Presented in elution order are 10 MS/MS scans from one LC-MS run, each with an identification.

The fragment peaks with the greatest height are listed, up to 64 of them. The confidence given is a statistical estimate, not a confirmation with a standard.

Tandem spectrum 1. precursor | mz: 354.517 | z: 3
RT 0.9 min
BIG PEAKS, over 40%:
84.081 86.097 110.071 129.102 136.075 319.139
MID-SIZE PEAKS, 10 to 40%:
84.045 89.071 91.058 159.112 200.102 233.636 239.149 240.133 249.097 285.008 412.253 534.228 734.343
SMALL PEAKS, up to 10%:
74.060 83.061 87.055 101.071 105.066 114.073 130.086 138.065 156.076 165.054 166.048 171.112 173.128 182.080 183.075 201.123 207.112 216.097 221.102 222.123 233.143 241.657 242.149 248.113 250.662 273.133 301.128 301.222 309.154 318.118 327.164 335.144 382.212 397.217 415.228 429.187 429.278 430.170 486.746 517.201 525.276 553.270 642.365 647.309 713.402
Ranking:
1. AQKSISQHY: 0.99
Elemental formula: C46H72N14O15 | Calculated monoisotopic mass: 1060.5302 Da | Protein: RNA polymerase II-associated factor 1 homolog (PAF1, Q8N7H5)
Fragment assignments: Imm-H at 110.071, y2 at 319.139, Imm-K-NH3 at 84.081, Imm-L/I at 86.097, Imm-Y at 136.075, y4 at 534.228, Imm-Q-NH3 at 84.045, y6 at 734.343, b2 at 200.102, y2-H2O at 301.128, y3-NH3 at 430.170, b2-NH3 at 183.075, y1 at 182.080, b4 at 415.228, int SI-CO at 173.128, Imm-Q at 101.071, y3-H2O at 429.187, y8-H2O 2+ at 486.746, int SI at 201.123, y4-NH3 at 517.201, y5 at 647.309, b4-H2O at 397.217, int SQ at 216.097

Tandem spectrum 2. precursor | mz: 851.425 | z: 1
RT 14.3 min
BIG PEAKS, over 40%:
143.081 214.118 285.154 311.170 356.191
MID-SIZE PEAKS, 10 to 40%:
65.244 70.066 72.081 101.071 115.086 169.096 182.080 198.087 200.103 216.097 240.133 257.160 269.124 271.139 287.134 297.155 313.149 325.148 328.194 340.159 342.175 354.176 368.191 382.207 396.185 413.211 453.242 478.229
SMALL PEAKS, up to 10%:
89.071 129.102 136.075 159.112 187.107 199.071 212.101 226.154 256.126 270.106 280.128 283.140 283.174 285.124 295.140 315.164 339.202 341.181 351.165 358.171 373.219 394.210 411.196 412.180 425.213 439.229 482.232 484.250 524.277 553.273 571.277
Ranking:
1. AAAAAQSVY: 0.99
Elemental formula: C37H58N10O13 | Calculated monoisotopic mass: 850.4185 Da | Protein: Glutathione peroxidase 1 (GPX1, P07203)
Fragment assignments: b3 at 214.118, b4 at 285.154, b5 at 356.191, b2 at 143.081, a4 at 257.160, Imm-V at 72.081, int AAQ at 271.139, int AQS-H2O at 269.124, a5 at 328.194, int QSV-H2O at 297.155, Imm-Q at 101.071, int AQS at 287.134, int AAAQ at 342.175, a2 at 115.086, y1 at 182.080, y4-H2O at 478.229, int QSV at 315.164, b7-H2O at 553.273, b7 at 571.277, int AAQS at 358.171, b6 at 484.250, Imm-Y at 136.075

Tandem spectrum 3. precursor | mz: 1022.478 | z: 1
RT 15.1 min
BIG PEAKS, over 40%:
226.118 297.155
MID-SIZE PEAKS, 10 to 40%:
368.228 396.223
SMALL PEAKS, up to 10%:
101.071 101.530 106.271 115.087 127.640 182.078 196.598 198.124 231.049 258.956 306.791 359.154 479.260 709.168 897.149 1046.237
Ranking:
1. PQAVTEQSY: 0.85
Elemental formula: C44H67N11O17 | Calculated monoisotopic mass: 1021.4716 Da | Protein: BCAS3 microtubule associated cell migration factor (BCAS3, Q9H6U6)
Fragment assignments: b3 at 297.155, b2 at 226.118, b4 at 396.223, a4 at 368.228, b5-H2O at 479.260, int TEQ at 359.154, a2 at 198.124, y1 at 182.078, Imm-Q at 101.071

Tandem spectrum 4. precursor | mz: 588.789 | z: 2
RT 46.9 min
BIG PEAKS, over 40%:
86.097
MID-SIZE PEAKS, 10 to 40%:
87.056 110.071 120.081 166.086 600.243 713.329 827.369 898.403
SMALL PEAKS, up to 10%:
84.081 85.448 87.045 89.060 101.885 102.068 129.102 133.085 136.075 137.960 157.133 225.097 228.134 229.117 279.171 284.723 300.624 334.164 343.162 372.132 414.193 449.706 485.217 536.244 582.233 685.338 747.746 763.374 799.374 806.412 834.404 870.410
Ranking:
1. HSM(ox)LDINALF: 0.99
Elemental formula: C52H81N13O16S | Calculated monoisotopic mass: 1175.5645 Da | Protein: Biogenesis of lysosome-related organelles complex 1 subunit 6 (BLOC1S6, Q9UL45)
Fragment assignments: Imm-L/I at 86.097, b5 at 600.243, Imm-F at 120.081, b7 at 827.369, y1 at 166.086, Imm-N at 87.056, Imm-H at 110.071, b6 at 713.329, b8 at 898.403, y2 at 279.171, b5 2+ at 300.624, b4 at 485.217, b8-CH4SO at 834.404, b8 2+ at 449.706, int IN at 228.134, b7-CH4SO at 763.374, b7 2+ at 414.193, b3 at 372.132, b5-CH4SO at 536.244, a8 at 870.410, b2 at 225.097, b5-H2O at 582.233, int DIN at 343.162, a7 at 799.374, int LD at 229.117

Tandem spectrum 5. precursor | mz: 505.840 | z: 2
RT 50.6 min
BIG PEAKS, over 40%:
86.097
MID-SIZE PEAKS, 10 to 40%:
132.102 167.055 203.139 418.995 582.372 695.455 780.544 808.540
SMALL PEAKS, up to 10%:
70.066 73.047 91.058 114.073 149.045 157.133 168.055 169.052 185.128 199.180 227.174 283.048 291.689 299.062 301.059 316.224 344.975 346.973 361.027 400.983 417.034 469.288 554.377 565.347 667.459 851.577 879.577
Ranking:
1. RQALLLLAL: 0.90
Elemental formula: C47H87N13O11 | Calculated monoisotopic mass: 1009.6648 Da | Protein: Transmembrane emp24 domain-containing protein 4 (TMED4, Q7Z7H5)
Fragment assignments: Imm-L/I at 86.097, b6 at 695.455, b5 at 582.372, y1 at 132.102, y2 at 203.139, a7 at 780.544, b7 at 808.540, a6 at 667.459, b4 at 469.288, y2-H2O at 185.128, a5 at 554.377, b8 at 879.577, a8 at 851.577, int LL-CO at 199.180, int LL at 227.174, b5 2+ at 291.689, y3 at 316.224, b5-NH3 at 565.347

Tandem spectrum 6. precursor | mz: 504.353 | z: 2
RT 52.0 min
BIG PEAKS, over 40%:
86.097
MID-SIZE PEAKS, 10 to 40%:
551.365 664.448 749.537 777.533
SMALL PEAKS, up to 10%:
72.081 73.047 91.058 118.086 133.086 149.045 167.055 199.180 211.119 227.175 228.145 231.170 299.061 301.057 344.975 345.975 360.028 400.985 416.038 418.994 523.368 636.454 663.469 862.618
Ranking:
1. ARPLLILIV: 0.90
Elemental formula: C49H90N12O10 | Calculated monoisotopic mass: 1006.6903 Da | Protein: Collagen alpha-2(V) chain (COL5A2, P05997)
Fragment assignments: Imm-L/I at 86.097, b6 at 664.448, b7 at 777.533, a7 at 749.537, b5 at 551.365, Imm-V at 72.081, y2 at 231.170, a6 at 636.454, y1 at 118.086, int LL-CO at 199.180, int LL at 227.175, a5 at 523.368, b2 at 228.145, b2-NH3 at 211.119

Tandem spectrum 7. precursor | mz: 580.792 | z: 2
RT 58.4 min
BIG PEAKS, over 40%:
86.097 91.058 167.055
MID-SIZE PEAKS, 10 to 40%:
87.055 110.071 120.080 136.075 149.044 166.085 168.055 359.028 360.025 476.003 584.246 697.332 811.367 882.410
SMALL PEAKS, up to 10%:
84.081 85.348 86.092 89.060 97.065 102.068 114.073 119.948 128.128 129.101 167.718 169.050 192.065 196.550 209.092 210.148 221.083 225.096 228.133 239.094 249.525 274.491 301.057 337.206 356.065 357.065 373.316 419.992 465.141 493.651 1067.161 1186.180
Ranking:
1. HSMLDINALF: 0.99
Elemental formula: C52H81N13O15S | Calculated monoisotopic mass: 1159.5696 Da | Protein: Biogenesis of lysosome-related organelles complex 1 subunit 6 (BLOC1S6, Q9UL45)
Fragment assignments: Imm-L/I at 86.097, b5 at 584.246, Imm-F at 120.080, Imm-N at 87.055, y1 at 166.085, b7 at 811.367, Imm-H at 110.071, b6 at 697.332, b8 at 882.410, b2 at 225.096

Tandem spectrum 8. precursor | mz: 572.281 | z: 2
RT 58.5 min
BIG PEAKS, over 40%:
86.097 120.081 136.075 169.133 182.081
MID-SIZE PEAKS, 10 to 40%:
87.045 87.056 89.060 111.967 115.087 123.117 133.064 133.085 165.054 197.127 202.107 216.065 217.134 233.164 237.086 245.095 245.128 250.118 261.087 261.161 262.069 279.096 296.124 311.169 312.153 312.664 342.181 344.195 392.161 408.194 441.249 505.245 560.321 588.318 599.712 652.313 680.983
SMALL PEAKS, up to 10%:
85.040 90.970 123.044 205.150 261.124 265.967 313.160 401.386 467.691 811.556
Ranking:
1. FLM(ox)PFPVNY: 0.99
Elemental formula: C57H78N10O13S | Calculated monoisotopic mass: 1142.5471 Da | Protein: Presequence protease, mitochondrial (PITRM1, Q5JRX3)
Fragment assignments: Imm-Y at 136.075, Imm-F at 120.081, y1 at 182.081, Imm-L/I at 86.097, y2 at 296.124, b5 at 652.313, Imm-N at 87.056, y2-NH3 at 279.096, b3 at 408.194, int PVN at 311.169, b4 at 505.245, b5-CH4SO at 588.318, b3-CH4SO at 344.195, a2 at 233.164, b2 at 261.161, b4-CH4SO at 441.249, int M(ox)PF at 392.161, int PFP at 342.181

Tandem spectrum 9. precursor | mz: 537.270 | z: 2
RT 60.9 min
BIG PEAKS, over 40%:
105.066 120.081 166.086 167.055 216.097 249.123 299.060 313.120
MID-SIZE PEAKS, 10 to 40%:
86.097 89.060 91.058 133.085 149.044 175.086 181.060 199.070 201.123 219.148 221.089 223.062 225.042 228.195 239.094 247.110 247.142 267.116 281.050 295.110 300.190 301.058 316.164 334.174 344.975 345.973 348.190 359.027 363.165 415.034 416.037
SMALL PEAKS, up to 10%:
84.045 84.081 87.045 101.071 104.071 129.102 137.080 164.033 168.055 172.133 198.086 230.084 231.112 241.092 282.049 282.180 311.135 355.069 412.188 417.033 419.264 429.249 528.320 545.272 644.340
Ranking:
1. SQFVSLVM(ox)F: 0.85
Elemental formula: C50H76N10O14S | Calculated monoisotopic mass: 1072.5263 Da | Protein: Glutamine--fructose-6-phosphate aminotransferase [isomerizing] 1 (GFPT1, Q06210)
Fragment assignments: b2 at 216.097, Imm-F at 120.081, y2-CH4SO at 249.123, y1 at 166.086, y2 at 313.120, b3 at 363.165, Imm-L/I at 86.097, int VSL at 300.190, int FVS at 334.174, y3-CH4SO at 348.190, int FVS-H2O at 316.164, b2-NH3 at 199.070, y2-H2O at 295.110, int VSL-H2O at 282.180, Imm-Q at 101.071, y3 at 412.188, b6-H2O at 644.340, Imm-Q-NH3 at 84.045, b2-H2O at 198.086

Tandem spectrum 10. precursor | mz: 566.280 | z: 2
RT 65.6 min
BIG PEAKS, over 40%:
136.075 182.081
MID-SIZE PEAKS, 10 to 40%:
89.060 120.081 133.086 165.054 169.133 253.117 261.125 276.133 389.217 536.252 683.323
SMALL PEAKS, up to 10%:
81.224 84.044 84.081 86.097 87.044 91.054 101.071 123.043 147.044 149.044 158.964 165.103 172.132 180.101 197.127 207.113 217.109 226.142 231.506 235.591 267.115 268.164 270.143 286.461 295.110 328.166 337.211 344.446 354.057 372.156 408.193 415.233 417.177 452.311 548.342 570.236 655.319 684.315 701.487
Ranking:
1. FQIM(ox)FPVAY: 0.95
Elemental formula: C56H78N10O13S | Calculated monoisotopic mass: 1130.5471 Da | Protein: ATP-binding cassette sub-family G member 1 (ABCG1, P45844)
Fragment assignments: y1 at 182.081, Imm-Y at 136.075, y2 at 253.117, Imm-F at 120.081, int PV-CO at 169.133, b2 at 276.133, b4 at 536.252, b5 at 683.323, int IM(ox) at 261.125, b3 at 389.217, Imm-L/I at 86.097, int PV at 197.127, int PVA at 268.164, int IM(ox)F at 408.193, int M(ox)F at 295.110, int M(ox)F-CO at 267.115, int FPVA at 415.233, Imm-Q-NH3 at 84.044, Imm-Q at 101.071

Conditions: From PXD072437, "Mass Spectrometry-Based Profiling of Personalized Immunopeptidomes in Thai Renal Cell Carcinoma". This sample is of Homo sapiens origin. Experimental condition: material: kidney tumour tissue; clinical group: renal cell carcinoma; extract: HLA class I immunopeptides (W6/32 immunoprecipitation); fraction: 10. Digestion enzyme: none used. Data acquired on Q Exactive HF.